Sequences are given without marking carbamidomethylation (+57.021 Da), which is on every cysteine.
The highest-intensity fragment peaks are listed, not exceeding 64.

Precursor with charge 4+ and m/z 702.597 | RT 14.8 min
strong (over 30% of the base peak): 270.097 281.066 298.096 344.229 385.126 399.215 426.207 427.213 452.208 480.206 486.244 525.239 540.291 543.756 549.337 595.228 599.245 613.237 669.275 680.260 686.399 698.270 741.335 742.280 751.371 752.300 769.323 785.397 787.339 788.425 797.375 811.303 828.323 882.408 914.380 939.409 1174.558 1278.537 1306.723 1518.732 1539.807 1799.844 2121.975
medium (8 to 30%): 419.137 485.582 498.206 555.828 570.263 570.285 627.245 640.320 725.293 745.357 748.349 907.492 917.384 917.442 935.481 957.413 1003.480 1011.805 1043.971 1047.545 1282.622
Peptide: CHSLDESKKFLSSLEDSSAHAAFLK
Assignment confidence: fairly confident
Calculated mass: 2806.3596 Da
Backbone bonds with an ion: 8 of 24
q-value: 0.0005
Protein: Protein SRL3 (SRL3, P36167)
Residues: 170-194
Protein's organism: Saccharomyces cerevisiae
Order taken from the database: C1-H2, S7-K8, K9-A19, A21-K25
Assignments: b2 = 298.10, y6 = 686.40, y5 = 549.34, b3 = 385.13, b5 = 613.24, b8-H2O = 939.41, b7-H2O = 811.30, b6 = 742.28, b19 = 2121.98, b4-H2O = 480.21, SKK internal = 344.23, b5-H2O = 595.23, a2 = 270.10, b4 = 498.21, EDSS internal = 419.14, b8 = 957.41

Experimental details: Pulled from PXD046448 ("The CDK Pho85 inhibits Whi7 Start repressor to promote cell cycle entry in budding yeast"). This one is from Saccharomyces cerevisiae. Sample conditions: genotype: wild type; method: TiO2 phospho enrichment, timsTOF Flex ddaPASEF. The sample was digested using trypsin.